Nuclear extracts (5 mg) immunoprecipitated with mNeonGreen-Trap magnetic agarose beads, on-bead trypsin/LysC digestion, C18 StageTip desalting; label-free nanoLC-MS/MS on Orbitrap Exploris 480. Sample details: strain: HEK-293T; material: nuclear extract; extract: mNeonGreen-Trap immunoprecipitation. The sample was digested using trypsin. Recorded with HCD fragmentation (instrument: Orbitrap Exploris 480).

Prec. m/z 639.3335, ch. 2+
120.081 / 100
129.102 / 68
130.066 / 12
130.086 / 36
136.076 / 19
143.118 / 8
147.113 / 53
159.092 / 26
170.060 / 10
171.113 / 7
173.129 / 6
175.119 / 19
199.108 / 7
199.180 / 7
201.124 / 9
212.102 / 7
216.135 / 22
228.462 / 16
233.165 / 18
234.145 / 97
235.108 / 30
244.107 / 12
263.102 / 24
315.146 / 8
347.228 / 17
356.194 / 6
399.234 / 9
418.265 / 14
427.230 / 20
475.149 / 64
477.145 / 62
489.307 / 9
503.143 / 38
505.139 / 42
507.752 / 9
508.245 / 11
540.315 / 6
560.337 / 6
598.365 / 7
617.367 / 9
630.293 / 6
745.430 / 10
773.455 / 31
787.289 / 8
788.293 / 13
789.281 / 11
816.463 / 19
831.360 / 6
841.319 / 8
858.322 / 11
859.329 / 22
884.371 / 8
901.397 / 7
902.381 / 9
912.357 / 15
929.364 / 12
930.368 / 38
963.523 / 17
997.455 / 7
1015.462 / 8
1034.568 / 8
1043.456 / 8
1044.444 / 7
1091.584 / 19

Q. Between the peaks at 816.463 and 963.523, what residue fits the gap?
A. Peak-to-peak difference 147.060; matches phenylalanine (F), residue mass 147.068.

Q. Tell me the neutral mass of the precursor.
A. Evaluating 2 × (m/z − 1.00728) gives 1276.652 Da.

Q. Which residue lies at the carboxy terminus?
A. R, that is, arginine.

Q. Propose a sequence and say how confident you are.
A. WGAFAQSILER - secure, 99%

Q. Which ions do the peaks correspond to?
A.
mz,ion
175.119,y1
617.367,y5
745.430,y6
816.463,y7
963.523,y8
1034.568,y9
1091.584,y10
244.107,b2
315.146,b3
399.234,y3-18
120.081,imm F
159.092,imm W

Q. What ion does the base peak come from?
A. Peak at m/z 120.081, assigned imm F: the immonium ion of phenylalanine.

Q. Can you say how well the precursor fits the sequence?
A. Calc. m/z 639.3355, error -3.1 ppm.